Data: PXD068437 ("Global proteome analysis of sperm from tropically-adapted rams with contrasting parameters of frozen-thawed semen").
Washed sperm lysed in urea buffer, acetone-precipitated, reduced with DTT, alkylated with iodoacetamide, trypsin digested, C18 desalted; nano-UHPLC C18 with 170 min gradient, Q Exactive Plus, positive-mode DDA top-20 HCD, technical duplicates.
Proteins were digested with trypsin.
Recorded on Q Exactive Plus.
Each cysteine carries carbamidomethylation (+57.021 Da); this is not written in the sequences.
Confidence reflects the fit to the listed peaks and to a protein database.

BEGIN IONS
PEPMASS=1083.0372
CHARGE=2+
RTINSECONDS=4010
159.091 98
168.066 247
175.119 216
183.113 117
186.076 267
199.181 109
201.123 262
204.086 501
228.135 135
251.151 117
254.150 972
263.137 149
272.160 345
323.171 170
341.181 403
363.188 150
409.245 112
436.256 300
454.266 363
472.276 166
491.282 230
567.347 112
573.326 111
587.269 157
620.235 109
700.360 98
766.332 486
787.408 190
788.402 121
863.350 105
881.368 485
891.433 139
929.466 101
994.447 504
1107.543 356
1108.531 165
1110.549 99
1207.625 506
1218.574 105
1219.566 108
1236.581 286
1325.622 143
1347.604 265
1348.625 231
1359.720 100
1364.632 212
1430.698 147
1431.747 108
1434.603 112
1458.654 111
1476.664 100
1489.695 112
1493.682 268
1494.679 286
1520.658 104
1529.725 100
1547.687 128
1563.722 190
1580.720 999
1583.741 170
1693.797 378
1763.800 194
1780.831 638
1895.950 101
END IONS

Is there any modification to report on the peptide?
None to report.

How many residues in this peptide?
Residue count: 19.

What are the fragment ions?
1580.720: y(13)+
254.150: b(3)-H2O+
1780.831: y(15)+
994.447: y(8)+
766.332: y(6)+
881.368: y(7)+
1693.797: y(14)+
454.266: b(5)-H2O+
1107.543: y(9)+
272.160: b(3)+
1236.581: y(10)+
1494.679: y(12)+ isotope
1493.682: y(12)+
1347.604: y(11)-NH3+
201.123: int(LS)
491.282: y(4)+
1364.632: y(11)+
1763.800: y(15)-NH3+
472.276: b(5)+
363.188: y(3)+
183.113: int(LS-H2O)
567.347: b(6)-H2O+
1219.566: y(10)-NH3+
863.350: y(7)-H2O+
1218.574: y(10)-H2O+
1476.664: y(12)-NH3+

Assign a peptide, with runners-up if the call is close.
#1 GTLLSLSEQELLDCDKTDK | 0.99

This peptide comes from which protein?
Cathepsin F (JEQ12_011287, A0A6P3EQP1), residues 289 to 307 (not unique: other genes encoding it, 1).

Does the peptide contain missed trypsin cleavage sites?
No cut occurred after K16, so the count is 1.

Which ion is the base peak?
Identity of m/z 1580.720: y(13)+ - the last 13 residues (SEQELLDCDKTDK), charge 1+.

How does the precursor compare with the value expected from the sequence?
The deviation from the calculated m/z of 1083.0357 is +1.3 ppm.